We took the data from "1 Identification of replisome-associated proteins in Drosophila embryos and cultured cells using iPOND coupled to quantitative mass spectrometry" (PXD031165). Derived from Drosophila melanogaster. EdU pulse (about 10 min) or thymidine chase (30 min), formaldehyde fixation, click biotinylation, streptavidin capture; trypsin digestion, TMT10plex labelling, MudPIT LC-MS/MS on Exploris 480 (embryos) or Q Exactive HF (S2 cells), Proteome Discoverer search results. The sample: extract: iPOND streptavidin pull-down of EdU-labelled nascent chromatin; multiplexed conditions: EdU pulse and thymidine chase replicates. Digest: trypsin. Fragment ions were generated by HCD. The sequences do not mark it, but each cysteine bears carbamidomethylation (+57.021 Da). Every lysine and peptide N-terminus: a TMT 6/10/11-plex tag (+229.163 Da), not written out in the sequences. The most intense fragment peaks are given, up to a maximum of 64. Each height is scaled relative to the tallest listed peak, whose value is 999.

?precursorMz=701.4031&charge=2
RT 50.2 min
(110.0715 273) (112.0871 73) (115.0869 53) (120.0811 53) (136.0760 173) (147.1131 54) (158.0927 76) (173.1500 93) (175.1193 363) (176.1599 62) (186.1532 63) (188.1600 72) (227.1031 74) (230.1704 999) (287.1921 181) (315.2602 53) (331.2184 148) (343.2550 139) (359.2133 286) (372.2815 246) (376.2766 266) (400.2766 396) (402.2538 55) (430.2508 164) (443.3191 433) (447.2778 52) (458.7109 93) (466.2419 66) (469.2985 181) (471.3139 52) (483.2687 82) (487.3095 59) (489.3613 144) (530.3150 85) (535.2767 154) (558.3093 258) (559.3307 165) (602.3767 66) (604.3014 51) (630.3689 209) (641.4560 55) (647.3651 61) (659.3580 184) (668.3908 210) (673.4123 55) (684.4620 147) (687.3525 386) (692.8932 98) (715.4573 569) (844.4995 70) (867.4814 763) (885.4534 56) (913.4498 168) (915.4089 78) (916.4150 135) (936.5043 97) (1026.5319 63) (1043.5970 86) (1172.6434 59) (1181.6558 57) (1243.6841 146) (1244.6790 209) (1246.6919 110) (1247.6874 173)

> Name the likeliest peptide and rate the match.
{"EAQEPQ[Deamidated]IK": "98%"}

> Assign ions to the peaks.
376.28 [y1] | 489.36 [y2] | 715.46 [y4] | 844.50 [y5] | 1043.60 [y7] | 359.21 [b1] | 430.25 [b2] | 558.31 [b3] | 687.35 [b4] | 913.45 [b6] | 1026.53 [b7] | 331.22 [a1] | 402.25 [a2] | 530.32 [a3] | 659.36 [a4] | 885.45 [a6] | 692.89 [precursor-NH3++] | 230.17 [cleaved tag]

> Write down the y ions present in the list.
y1, y2, y4, y5 and y7.

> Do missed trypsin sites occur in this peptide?
Missed sites: 0.

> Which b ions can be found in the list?
b1, b2, b3, b4, b6 and b7.